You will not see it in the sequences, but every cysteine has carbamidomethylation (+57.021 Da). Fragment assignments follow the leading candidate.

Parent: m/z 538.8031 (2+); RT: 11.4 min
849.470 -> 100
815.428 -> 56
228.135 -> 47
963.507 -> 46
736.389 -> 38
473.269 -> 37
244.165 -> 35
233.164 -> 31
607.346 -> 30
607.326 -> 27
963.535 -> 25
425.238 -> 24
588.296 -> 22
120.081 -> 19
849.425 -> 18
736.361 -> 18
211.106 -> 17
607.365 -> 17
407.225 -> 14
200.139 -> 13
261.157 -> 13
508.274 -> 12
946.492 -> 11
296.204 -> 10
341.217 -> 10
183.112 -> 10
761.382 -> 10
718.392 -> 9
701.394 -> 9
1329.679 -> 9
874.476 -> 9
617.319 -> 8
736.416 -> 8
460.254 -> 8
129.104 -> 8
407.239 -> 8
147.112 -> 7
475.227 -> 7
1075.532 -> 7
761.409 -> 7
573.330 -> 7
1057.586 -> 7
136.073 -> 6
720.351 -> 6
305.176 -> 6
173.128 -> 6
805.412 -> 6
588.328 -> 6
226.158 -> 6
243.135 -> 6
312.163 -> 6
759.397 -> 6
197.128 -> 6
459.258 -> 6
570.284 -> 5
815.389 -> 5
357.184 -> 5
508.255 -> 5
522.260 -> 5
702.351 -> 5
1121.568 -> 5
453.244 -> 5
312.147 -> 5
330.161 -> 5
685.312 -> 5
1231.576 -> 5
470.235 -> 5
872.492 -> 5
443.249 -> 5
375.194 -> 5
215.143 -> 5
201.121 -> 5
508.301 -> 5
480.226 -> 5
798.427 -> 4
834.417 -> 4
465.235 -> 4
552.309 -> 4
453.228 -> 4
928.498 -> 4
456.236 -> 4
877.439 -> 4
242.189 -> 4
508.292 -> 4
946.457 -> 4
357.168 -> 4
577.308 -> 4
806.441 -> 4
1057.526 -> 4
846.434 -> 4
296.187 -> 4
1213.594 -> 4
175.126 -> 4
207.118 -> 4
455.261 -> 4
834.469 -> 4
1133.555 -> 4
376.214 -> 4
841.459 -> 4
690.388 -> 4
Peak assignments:
147.112: y1
244.165: y2
407.225: y3
508.274: y4
607.346: y5
736.389: y6
849.470: y7
425.238: y7++
963.507: y8
228.135: b2
341.217: b3
946.492: y8-NH3
211.106: b2-NH3
453.228: b4-NH3
815.428: b7-H2O
200.139: a2
173.128: int(VT-CO)
183.112: int(VT-H2O)
201.121: int(VT)
243.135: int(LE)
443.249: int(LEVT)
Peptide: INLEVTYPK
Estimated confidence: 99%
PTMs: none | Formula: C50H81N11O15 | Theoretical neutral mass: 1075.5914 Da | Error: +0.3 ppm | Species: Strongyloides stercoralis | Measured neutral mass: 1075.592 Da | Order taken from the database: none

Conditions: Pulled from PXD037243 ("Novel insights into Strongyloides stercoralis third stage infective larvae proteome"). Sampled organism(s): Strongyloides stercoralis. Experimental condition: material: infective third-stage larvae (iL3); time: 3 days agar plate culture; extract: RapiGest SF in TEAB lysate, tryptic digest. Enzyme used for proteolysis: trypsin. Mass spectrometer: TripleTOF 5600.